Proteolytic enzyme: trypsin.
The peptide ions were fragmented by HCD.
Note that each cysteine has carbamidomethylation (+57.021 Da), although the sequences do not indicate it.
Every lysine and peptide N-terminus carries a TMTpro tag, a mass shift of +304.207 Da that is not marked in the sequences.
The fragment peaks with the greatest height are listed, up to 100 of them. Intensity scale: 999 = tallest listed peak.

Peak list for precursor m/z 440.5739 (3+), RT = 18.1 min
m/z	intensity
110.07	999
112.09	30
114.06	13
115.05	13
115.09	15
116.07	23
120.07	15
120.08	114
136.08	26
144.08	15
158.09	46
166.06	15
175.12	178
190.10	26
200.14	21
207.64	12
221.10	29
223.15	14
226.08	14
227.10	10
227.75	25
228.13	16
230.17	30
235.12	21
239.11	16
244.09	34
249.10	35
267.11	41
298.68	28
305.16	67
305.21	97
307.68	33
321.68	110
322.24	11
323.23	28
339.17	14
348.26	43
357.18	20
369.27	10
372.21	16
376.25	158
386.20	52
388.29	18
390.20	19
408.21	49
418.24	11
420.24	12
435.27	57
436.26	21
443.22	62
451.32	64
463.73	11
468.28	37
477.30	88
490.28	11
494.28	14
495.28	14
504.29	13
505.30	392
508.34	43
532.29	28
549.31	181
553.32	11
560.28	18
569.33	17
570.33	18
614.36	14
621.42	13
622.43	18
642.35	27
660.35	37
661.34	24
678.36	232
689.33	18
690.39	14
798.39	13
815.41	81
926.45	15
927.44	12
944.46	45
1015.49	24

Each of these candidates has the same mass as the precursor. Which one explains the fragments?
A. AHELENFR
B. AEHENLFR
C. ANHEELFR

B, sequence AEHENLFR. Per candidate, the matched b and y ions number 6 for A, 13 for B and 5 for C.

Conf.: confident
Ion assignments: immonium H 110.07 | b2 505.30 | y5 678.36 | y4 549.31 | y1 175.12 | b1 376.25 | immonium F 120.08 | b3(2+) 321.68 | whole tag 305.21 | a2 477.30 | y6 815.41 | y2-NH3 305.16 | b5(2+) 443.22 | y3 435.27 | b4(2+) 386.20 | y6(2+) 408.21 | y1-NH3 158.09 | y7 944.46 | a1 348.26 | int(EH) 267.11 | y5-H2O 660.35 | int(EH-H2O) 249.10 | int(EN) 244.09 | immonium R-NH3 112.09 | y4-NH3 532.29 | b3 642.35 | y5-NH3 661.34 | int(NL-CO) 200.14 | int(ENL) 357.18 | int(EH-CO) 239.11 | int(NL) 228.13 | y7-H2O 926.45 | int(EN-H2O) 226.08 | a3 614.36 | int(ENL-H2O) 339.17 | y6-NH3 798.39 | y7-NH3 927.44 | y7-H2O(2+) 463.73 | y3-NH3 418.24